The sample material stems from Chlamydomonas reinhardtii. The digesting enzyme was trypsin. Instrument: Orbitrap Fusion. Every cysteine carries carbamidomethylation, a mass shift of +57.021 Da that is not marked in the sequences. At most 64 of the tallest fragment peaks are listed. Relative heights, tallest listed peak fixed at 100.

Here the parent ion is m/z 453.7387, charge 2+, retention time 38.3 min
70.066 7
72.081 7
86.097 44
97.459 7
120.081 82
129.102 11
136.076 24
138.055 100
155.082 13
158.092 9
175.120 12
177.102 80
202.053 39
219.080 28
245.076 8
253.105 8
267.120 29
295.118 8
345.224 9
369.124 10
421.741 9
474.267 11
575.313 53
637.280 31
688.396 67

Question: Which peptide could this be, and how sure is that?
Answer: AM[+15.9949]LTEAVR [confident]

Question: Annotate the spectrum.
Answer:
- Imm-V, 72.081
- Imm-L/I, 86.097
- b2-64, 155.082
- y1-17, 158.092
- y1, 175.120
- b2, 219.080
- y3, 345.224
- precursor-64^2+, 421.741
- y4, 474.267
- y5, 575.313
- y6, 688.396